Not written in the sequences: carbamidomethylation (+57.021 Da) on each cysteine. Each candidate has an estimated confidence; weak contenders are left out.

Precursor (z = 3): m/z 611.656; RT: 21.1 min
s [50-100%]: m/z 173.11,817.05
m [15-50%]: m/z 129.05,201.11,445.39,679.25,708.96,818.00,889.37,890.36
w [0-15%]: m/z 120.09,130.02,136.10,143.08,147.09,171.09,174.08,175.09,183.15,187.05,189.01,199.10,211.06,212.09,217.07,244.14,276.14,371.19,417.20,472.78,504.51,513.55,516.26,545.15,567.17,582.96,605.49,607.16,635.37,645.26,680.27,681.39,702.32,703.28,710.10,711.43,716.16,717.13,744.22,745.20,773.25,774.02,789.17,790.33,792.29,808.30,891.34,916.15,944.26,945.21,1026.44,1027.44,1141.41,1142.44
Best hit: SISEFKDHPLYVLER (very strong)
Modified residues: none
Chemical formula: C84H129N21O25
Intensity explained: 64%
Protein: DNA repair protein complementing XP-C cells homolog (Xpc, Q24595)
Protein positions: 1067-1081
Taxon: Drosophila melanogaster
Stretches of unproven order: S1-I2, E4-F5, L13-E14
Fragment annotation: {"y1": 175.09, "y3": 417.20, "y4": 516.26, "y5": 679.25, "y6": 792.29, "y7": 889.37, "y7++": 445.39, "y8": 1026.44, "y9": 1141.41, "y10++": 635.37, "y12++": 773.25, "y13++": 817.05, "y13+++": 545.15, "b2": 201.11, "b8": 944.26, "b7-NH3": 790.33, "a2": 173.11, "y11++ or b12++": 708.96, "y13-NH3++ or y13-H2O++": 808.30, "imm(F)": 120.09, "imm(Y)": 136.10, "y5 iso1": 680.27, "y7 iso1": 890.36, "b8 iso1": 945.21, "y8 iso1": 1027.44}

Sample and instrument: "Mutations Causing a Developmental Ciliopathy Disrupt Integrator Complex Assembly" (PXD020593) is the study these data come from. Species listed for the study: Drosophila melanogaster and Homo sapiens. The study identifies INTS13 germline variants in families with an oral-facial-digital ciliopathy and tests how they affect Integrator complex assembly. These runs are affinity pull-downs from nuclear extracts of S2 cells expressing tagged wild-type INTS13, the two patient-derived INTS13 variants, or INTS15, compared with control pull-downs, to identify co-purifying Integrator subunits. The sample: strain: S2. Digestion: trypsin. The instrument in this experiment was Orbitrap Fusion. Fragment tolerance: 0.5 m/z.